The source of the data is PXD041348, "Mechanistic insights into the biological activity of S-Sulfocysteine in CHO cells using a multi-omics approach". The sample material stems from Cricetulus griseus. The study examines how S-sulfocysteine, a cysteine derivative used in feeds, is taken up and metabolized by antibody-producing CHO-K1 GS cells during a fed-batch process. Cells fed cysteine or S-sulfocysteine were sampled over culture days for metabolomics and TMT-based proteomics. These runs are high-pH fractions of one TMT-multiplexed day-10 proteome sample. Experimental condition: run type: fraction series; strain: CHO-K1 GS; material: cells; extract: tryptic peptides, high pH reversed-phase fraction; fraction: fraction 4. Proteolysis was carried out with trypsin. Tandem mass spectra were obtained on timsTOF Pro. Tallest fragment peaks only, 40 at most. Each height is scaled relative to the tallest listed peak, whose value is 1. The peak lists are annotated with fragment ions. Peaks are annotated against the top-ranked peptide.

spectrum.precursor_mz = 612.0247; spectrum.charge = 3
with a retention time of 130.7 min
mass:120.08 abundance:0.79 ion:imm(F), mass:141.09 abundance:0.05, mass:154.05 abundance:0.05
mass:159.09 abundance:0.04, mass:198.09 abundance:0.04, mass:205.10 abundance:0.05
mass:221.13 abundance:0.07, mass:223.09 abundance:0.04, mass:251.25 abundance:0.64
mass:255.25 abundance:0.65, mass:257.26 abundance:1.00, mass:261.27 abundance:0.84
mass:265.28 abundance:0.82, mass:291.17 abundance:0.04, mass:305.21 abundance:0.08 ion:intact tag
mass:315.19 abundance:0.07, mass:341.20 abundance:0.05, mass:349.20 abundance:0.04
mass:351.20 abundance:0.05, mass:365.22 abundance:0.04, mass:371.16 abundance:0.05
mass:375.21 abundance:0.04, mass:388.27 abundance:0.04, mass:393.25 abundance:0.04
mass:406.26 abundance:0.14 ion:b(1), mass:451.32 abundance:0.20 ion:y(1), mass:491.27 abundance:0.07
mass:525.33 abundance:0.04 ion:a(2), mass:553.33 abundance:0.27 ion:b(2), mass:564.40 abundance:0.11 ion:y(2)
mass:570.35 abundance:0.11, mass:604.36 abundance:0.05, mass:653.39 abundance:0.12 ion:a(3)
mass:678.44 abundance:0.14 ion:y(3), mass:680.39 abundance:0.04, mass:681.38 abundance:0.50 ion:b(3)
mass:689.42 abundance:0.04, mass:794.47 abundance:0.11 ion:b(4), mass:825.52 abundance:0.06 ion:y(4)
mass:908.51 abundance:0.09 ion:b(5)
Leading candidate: (+304.21)-TFQINTFNLK(+304.21) (prob. 0.99)
Chemical formula: C73[13C]14H138N16[15N]4O22
Calculated mass: 1833.0646 Da
Precursor error: -6.7 ppm
Cleavages seen: 9 of 9